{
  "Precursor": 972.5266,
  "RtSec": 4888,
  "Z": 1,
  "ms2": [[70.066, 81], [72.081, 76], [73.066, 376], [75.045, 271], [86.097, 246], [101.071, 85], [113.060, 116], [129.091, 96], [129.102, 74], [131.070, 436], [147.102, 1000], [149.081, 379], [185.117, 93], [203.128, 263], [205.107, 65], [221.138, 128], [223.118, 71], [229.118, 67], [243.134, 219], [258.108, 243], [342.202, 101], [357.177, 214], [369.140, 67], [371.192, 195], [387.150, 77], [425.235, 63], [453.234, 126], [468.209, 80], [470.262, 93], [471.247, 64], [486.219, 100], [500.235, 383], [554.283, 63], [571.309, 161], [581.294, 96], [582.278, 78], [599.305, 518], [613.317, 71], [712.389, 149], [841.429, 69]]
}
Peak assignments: 229.118 b2 +ID, 357.177 b3 +Q, 470.262 b4 +I, 599.305 b5 +E, 712.389 b6 +L, 841.429 b7 +E, 243.134 y2-H2O, 453.234 b4-NH3, 581.294 b5-H2O, 582.278 b5-NH3, 571.309 a5, 371.192 int(QIE), 486.219 int(DQIE), 86.097 imm L/I, 101.071 imm Q
Peptide: IDQIELEL (confidence 0.80) / LEQEVIEL (confidence 0.10)

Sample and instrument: Organism(s): Homo sapiens. Sample details: strain: HMy2.C1R transfected with HLA-B*40:02; material: B lymphoblastoid cells; extract: HLA class I-bound peptides (W6/32 immunoaffinity, acid elution). Enzyme field: none; sample not digested. Fragmentation: HCD; instrument: Q Exactive.